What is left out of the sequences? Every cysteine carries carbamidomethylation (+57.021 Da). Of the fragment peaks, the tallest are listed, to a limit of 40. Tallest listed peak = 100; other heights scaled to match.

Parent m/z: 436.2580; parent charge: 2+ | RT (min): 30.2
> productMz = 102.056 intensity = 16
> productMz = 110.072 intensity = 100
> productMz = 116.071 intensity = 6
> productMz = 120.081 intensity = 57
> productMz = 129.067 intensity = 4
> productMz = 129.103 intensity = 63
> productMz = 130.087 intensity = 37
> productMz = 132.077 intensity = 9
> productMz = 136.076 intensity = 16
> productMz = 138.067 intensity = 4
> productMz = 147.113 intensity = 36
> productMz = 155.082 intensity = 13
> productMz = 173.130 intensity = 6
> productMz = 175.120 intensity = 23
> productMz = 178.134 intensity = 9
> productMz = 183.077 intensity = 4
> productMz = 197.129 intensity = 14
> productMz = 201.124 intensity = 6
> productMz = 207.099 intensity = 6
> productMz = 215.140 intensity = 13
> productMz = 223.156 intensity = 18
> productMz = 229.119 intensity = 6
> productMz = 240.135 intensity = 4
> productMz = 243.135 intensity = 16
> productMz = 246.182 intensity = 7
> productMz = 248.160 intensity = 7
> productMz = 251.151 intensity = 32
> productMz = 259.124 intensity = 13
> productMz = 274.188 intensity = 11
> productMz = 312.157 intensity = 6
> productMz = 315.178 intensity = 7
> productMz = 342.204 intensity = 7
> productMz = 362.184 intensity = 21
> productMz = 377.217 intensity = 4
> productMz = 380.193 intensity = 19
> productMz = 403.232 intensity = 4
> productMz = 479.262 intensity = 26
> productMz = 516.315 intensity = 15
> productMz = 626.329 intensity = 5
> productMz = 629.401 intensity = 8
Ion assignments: {"147.113": "y(1) +K", "246.182": "y(2) +V", "251.151": "b(2) +HL", "380.193": "b(3) +E", "479.262": "b(4) +V", "240.135": "b(4)++", "626.329": "b(5) +F", "129.103": "y(1)-H2O", "130.087": "y(1)-NH3", "362.184": "b(3)-H2O", "223.156": "a(2)", "201.124": "int(EV-CO)", "215.140": "int(LE-CO)", "229.119": "int(EV)", "243.135": "int(LE)", "342.204": "int(LEV)", "102.056": "E immonium", "110.072": "H immonium", "120.081": "F immonium"}
First choice: HLEVFVK, probability 0.99
Modifications: none
Precursor mass error: +5.9 ppm
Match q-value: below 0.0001
Protein match: HTH lysR-type domain-containing protein (HMPREF9195_01664, A0AA87NSH3)
Residues: 5-11
Stretches of unproven order: H1-L2

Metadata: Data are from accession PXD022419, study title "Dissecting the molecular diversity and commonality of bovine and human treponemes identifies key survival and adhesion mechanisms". Sample conditions: material: cell pellet. The proteins had been digested by trypsin. The mass spectrometer was Q Exactive.